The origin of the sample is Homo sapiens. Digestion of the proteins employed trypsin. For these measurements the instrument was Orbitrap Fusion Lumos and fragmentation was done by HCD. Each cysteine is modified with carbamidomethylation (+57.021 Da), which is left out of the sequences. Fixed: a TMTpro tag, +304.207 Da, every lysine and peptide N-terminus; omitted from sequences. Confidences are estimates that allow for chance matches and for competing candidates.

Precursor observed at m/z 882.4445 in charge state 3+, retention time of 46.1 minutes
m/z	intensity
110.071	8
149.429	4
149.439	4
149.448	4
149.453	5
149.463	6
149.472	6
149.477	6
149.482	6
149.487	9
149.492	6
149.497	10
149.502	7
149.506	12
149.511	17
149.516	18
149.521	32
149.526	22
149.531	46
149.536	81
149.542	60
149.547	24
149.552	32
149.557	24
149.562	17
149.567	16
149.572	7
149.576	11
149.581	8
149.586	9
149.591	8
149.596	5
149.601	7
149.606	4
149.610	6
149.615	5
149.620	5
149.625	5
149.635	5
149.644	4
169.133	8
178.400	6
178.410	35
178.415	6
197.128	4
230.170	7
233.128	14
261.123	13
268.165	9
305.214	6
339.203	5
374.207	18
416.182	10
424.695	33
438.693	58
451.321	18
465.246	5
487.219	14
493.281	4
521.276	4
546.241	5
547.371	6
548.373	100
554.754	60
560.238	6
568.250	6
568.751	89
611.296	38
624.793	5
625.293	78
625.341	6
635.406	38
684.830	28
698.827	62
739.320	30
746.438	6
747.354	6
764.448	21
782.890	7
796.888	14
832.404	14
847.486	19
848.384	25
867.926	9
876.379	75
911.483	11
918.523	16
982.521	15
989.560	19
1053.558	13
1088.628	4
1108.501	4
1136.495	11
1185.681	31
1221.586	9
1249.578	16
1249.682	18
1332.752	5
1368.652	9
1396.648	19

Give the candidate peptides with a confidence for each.
CCNHPYLFPVAAM(+15.99)ESPK (99%)

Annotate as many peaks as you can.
{"y1": 451.32, "y2": 548.37, "y3": 635.41, "y4": 764.45, "y5": 911.48, "y6": 982.52, "y7": 1053.56, "y9": 1249.68, "y9^2+": 625.34, "b1": 465.25, "b3": 739.32, "b4": 876.38, "b4^2+": 438.69, "b5^2+": 487.22, "b6": 1136.50, "b6^2+": 568.75, "b7": 1249.58, "b7^2+": 625.29, "b8": 1396.65, "b8^2+": 698.83, "b9^2+": 747.35, "b10^2+": 796.89, "b11^2+": 832.40, "b12^2+": 867.93, "y4-H2O": 746.44, "y5-CH4SO": 847.49, "y6-CH4SO": 918.52, "y7-CH4SO": 989.56, "y8-CH4SO": 1088.63, "y9-CH4SO": 1185.68, "y10-CH4SO": 1332.75, "b6-NH3^2+": 560.24, "a4": 848.38, "a6": 1108.50, "a7": 1221.59, "a8": 1368.65, "internal-PV-CO": 169.13, "internal-PV": 197.13, "internal-PY-CO": 233.13, "internal-PY": 261.12, "internal-PVA": 268.17, "internal-PVAA": 339.20, "internal-PYL": 374.21, "internal-PYLF": 521.28, "imm H": 110.07, "cleaved tag": 305.21}

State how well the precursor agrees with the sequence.
The theoretical value, m/z 882.4438, yields a relative error of +0.7 ppm.

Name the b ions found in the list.
b1, b3, b4, b5, b6, b7, b8, b9, b10, b11 and b12.

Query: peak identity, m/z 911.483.
The peak at m/z 911.483 is y5: the last 5 residues (MESPK), charge 1+.

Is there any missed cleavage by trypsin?
No.